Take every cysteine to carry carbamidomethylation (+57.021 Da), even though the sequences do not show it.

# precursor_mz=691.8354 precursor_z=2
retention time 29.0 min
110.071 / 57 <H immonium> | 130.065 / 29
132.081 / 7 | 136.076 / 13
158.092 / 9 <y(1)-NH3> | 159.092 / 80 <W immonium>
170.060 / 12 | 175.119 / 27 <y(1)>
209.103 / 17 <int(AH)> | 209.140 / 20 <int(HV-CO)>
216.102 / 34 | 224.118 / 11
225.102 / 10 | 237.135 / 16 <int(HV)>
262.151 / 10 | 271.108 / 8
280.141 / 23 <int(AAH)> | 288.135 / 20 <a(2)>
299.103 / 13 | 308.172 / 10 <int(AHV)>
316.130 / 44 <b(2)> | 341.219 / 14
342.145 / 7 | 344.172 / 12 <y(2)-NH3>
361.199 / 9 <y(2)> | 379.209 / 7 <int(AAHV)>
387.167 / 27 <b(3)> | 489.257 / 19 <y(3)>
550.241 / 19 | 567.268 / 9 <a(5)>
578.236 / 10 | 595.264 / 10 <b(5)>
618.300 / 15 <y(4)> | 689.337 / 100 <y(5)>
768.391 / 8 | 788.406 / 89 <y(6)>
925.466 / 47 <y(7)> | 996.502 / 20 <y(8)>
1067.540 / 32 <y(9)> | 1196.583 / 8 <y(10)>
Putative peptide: WEAAHVAEQWR
Confidence in the match: 99%
Runners-up: none found
Theoretical neutral mass: 1381.6527 Da; Mass error: +2.5 ppm; Matched intensity: 78%; Precursor neutral mass: 1381.656 Da; Order taken from the database: none

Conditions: Derived from Homo sapiens. The sample: clinical group: histologically normal; time: adult; material: platelets; extract: basic reversed-phase peptide fractionation; method: basic reversed-phase fractionation, LTQ Orbitrap Velos; fraction: 04. Dissociation method: HCD.